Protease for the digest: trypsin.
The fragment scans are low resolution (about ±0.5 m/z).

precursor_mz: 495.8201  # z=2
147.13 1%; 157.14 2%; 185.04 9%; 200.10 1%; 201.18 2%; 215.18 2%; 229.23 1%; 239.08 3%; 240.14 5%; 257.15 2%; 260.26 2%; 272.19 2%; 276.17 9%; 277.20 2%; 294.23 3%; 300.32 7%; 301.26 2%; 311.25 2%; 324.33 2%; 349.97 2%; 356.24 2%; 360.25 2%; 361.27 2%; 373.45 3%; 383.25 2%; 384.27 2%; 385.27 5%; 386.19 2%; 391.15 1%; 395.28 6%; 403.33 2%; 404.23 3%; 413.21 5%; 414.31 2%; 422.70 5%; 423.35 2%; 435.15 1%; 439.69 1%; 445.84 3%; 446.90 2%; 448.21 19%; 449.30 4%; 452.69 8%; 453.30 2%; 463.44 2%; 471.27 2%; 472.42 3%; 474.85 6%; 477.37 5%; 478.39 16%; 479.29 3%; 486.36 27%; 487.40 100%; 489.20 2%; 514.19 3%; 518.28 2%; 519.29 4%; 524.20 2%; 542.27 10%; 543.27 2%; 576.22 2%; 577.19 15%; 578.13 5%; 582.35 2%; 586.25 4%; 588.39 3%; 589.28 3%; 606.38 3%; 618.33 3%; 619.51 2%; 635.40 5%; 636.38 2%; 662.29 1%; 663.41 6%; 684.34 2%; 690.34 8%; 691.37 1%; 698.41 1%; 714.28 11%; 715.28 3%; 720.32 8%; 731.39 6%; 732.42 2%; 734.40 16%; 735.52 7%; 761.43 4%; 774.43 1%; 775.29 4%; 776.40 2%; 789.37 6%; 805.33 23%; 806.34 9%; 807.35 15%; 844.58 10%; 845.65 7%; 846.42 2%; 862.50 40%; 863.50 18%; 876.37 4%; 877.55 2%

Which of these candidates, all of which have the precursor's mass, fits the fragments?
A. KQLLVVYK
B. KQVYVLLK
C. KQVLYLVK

B: KQVYVLLK.

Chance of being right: 0.99
Peak identities: {"y2+": 260.26, "y4+": 472.42, "y5+": 635.40, "y6+": 734.40, "y7+": 862.50, "b4+": 519.29, "b6+": 731.39, "b7+": 844.58, "b2-H2O+": 239.08, "b2-NH3+": 240.14, "b6-NH3+": 714.28, "y5+ 13C": 636.38, "b6-NH3+ 13C": 715.28, "b6+ 13C": 732.42, "y6+ 13C": 735.52, "b7+ 13C": 845.65, "y7+ 13C": 863.50}